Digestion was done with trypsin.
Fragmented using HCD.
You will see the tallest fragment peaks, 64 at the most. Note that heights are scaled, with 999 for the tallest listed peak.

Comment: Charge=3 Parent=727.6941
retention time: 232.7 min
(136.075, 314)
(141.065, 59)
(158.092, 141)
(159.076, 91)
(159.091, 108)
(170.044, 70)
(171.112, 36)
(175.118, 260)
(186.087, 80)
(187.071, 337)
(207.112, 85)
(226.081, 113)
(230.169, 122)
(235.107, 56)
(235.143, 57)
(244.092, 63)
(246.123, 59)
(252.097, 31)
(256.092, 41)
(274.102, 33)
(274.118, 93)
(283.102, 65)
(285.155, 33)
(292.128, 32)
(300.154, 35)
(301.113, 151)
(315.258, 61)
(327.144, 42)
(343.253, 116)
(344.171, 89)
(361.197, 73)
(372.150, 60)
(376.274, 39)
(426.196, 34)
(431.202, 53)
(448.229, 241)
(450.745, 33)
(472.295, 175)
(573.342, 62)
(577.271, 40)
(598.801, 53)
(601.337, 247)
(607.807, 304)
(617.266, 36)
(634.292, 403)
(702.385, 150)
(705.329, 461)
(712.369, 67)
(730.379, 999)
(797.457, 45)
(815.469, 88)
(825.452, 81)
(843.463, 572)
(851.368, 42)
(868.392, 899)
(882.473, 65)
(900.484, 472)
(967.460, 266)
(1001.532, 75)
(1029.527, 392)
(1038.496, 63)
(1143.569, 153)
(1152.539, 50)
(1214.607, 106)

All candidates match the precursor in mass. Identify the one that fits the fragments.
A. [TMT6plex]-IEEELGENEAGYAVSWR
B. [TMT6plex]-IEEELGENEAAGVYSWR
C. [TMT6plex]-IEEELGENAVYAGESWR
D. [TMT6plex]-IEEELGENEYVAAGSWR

Answer: C

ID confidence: almost certain, 99%
Explained peaks:
immonium Y: 136.08
y1-NH3: 158.09
internal GE-CO: 159.08
immonium W: 159.09
internal LG: 171.11
y1: 175.12
internal NA: 186.09
internal GE: 187.07
internal YA-CO: 207.11
internal EN-H2O: 226.08
tag ion: 230.17
internal YA: 235.11
internal EN: 244.09
internal SW-CO: 246.12
internal GES-H2O: 256.09
internal GES: 274.10
internal SW: 274.12
internal GEN-H2O: 283.10
internal NAV: 285.16
internal YAG: 292.13
internal ELG: 300.15
internal GEN: 301.11
a1: 315.26
b1: 343.25
y2-NH3: 344.17
y2: 361.20
internal GENA: 372.15
y3-NH3: 431.20
y3: 448.23
b2: 472.30
a3: 573.34
y4: 577.27
b3: 601.34
y5-NH3: 617.27
y5: 634.29
a4: 702.39
y6: 705.33
b4-H2O: 712.37
b4: 730.38
a5: 815.47
b5-H2O: 825.45
b5: 843.46
y7-NH3: 851.37
y7: 868.39
b6-H2O: 882.47
b6: 900.48
y8: 967.46
a7: 1001.53
b7: 1029.53
y9: 1038.50
b8: 1143.57
y10: 1152.54
b9: 1214.61